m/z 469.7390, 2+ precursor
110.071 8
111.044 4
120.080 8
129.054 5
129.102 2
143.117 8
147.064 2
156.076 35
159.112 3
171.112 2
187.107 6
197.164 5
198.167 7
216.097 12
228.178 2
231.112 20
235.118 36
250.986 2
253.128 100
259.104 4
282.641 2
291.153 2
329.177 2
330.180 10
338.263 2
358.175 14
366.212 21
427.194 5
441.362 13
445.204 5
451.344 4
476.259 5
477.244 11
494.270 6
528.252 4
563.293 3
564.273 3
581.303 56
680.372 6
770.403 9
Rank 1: [Gln->pyro-Glu]-QFVSQLPH
Posterior probability: 0.99
Elemental formula: C44H63N11O12
Calculated mass: 937.4658 Da
Protein match: Vacuolar protein sorting-associated protein 33A (VPS33A, Q96AX1)
Protein positions: 336-343
Precursor neutral mass: 937.463 Da
Residues the ladder does not order: Q1-F2
Interpreted peaks:
H immonium 110.071
F immonium 120.080
y1 156.076
int. VS-CO 159.112
int. VS 187.107
int. SQ 216.097
a2 231.112
y2-H2O 235.118
y2 253.128
b2 259.104
y5-NH3++ 282.641
y5++ 291.153
a3 330.180
b3 358.175
y3 366.212
b4-H2O 427.194
b4 445.204
y4-H2O 476.259
y4-NH3 477.244
y4 494.270
y5-H2O 563.293
y5-NH3 564.273
y5 581.303
y6 680.372

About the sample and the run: Material from Homo sapiens was analysed. The technique used to fragment the peptides was HCD.